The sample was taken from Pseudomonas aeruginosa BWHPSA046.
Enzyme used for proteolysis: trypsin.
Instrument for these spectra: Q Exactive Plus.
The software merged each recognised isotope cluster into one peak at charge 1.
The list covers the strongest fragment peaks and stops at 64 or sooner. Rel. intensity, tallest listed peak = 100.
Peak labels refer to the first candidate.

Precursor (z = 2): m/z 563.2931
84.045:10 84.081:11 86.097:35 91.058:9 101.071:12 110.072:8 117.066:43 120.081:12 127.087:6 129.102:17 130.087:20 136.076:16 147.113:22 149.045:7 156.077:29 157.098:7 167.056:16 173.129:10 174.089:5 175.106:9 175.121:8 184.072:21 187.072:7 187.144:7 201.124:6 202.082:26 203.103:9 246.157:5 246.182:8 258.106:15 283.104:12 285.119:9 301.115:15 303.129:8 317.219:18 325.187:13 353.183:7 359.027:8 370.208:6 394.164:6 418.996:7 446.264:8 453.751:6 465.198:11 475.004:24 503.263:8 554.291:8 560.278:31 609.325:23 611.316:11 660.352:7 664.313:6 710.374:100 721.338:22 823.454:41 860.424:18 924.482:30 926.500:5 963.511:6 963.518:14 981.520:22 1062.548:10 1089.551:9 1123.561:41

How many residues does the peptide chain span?
10 residues in total.

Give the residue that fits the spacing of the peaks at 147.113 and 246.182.
Subtraction gives 99.069, which matches the residue mass of valine (V) (99.068).

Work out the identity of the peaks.
  147.113 y1 +K
  246.182 y2 +V
  317.219 y3 +A
  446.264 y4 +E
  609.325 y5 +Y
  710.374 y6 +T
  823.454 y7 +L
  981.520 y9 +GT
  202.082 b2 +(cam)-SG
  303.129 b3 +T
  129.102 y1-H2O
  130.087 y1-NH3
  453.751 y8-H2O++
  963.518 y9-H2O
  184.072 b2-H2O
  285.119 b3-H2O
  117.066 a1
  174.089 a2
  554.291 p-H2O++
  394.164 int. TYE
  465.198 int. TYEA
  84.045 imm(E-H2O)
  84.081 imm(K-NH3)
  86.097 imm(L/I)
  136.076 imm(Y)

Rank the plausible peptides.
(cam)-SGTLTYEAVK 85%

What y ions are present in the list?
y1, y2, y3, y4, y5, y6, y7 and y9.

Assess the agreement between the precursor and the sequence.
Calculation gives m/z 563.2930, hence an error of +0.3 ppm.